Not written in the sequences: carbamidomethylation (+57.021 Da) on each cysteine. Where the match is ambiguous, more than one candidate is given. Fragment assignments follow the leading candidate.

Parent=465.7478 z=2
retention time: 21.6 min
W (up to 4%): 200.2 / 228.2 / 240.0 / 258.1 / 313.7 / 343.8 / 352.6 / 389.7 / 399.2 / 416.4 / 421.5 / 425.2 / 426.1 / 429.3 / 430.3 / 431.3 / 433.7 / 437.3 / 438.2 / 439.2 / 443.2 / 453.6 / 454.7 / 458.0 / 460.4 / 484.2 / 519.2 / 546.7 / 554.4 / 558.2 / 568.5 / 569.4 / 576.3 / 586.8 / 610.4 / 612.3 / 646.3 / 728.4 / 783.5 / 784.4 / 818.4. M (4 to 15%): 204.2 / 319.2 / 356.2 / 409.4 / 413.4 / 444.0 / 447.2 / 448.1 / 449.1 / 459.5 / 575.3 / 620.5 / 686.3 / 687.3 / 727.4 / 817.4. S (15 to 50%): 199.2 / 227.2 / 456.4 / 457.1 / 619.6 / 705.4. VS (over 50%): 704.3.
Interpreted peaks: a2 = 199.2, y2 = 204.2, b2 = 227.2, y3 = 319.2, b3 = 356.2, y7++ = 409.4, y4-H2O = 429.3, y4 = 447.2, b4 = 484.2, y5-NH3 = 558.2, y5 = 575.3, y5 isotope = 576.3, b5 = 612.3, y6-H2O = 686.3, y6 = 704.3, y6 isotope = 705.4, b6 = 727.4, b6 isotope = 728.4, y7 = 817.4, y7 isotope = 818.4
Interpretation: LLEQQDGK (99%)
Modified residues: none; Formula: C39H67N11O15; Theoretical neutral mass: 929.4818 Da; Precursor mass error: -0.8 ppm; Intensity explained: 60%; From protein: Probable acrylyl-CoA reductase AcuI (acuI, P26646); Residues: 5-12; Species: Escherichia coli; Observed mass: 929.481 Da; Order not fixed by the main ion series: G7-K8

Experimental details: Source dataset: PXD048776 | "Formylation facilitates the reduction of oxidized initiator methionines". In terms of species, the sample is from Escherichia coli. Recorded for this sample: method: C18 nanoLC, Orbitrap Fusion Lumos, positive mode, DDA CID. Digestion protease: trypsin. Fragmentation type: CID. Fragment tolerance: 0.5 m/z.